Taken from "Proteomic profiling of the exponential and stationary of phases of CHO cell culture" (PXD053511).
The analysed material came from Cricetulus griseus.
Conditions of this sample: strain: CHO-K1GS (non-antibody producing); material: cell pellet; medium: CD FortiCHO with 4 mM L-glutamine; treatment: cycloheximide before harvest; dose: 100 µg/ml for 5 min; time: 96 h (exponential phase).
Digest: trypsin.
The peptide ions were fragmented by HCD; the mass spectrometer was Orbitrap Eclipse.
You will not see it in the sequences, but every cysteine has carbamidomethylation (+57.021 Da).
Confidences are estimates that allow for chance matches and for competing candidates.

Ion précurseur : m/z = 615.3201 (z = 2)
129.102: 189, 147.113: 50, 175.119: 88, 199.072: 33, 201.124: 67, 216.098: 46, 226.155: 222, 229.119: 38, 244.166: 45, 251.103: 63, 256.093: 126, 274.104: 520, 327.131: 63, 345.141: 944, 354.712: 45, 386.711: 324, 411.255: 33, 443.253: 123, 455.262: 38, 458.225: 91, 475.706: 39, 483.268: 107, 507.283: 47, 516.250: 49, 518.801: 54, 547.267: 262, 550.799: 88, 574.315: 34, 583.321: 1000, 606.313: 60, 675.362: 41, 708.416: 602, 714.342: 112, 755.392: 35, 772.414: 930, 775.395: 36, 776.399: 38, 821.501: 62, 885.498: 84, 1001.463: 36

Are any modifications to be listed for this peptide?
Yes, it is modified: acetylation on the N-terminus and oxidation on M10.

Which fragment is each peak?
y1 (175.12), b2-H2O (199.07), int SGA (216.10), int PK (226.16), b3-H2O (256.09), b3 (274.10), b4-H2O (327.13), b4 (345.14), y6-CH4SO 2+ (354.71), y6 2+ (386.71), y7-CH4SO 2+ (411.26), y7 2+ (443.25), b5 (458.23), y4-CH4SO (483.27), y9 2+ (507.28), y10-CH4SO 2+ (518.80), y4 (547.27), y10 2+ (550.80), parent-CH4SO 2+ (583.32), parent-H2O 2+ (606.31), y5 (675.36), y6-CH4SO (708.42), y6-NH3 (755.39), y6 (772.41), y7-CH4SO (821.50), y7 (885.50)

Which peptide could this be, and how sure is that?
[+42.0106]-SSGALPKPQM[+15.9949]R
Confidence: confident, 99%

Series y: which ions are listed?
y1, y4, y5, y6, y7, y9 and y10.

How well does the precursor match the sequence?
Theoretical m/z 615.3190; mass error +1.8 ppm.

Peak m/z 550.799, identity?
You are looking at y10 2+ at m/z 550.799, which corresponds to the last 10 residues (SGALPKPQMR), charge 2+.

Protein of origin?
Cytochrome c oxidase subunit 6C (LOC103161269, A0A8C2LBE9), residues 2 to 12.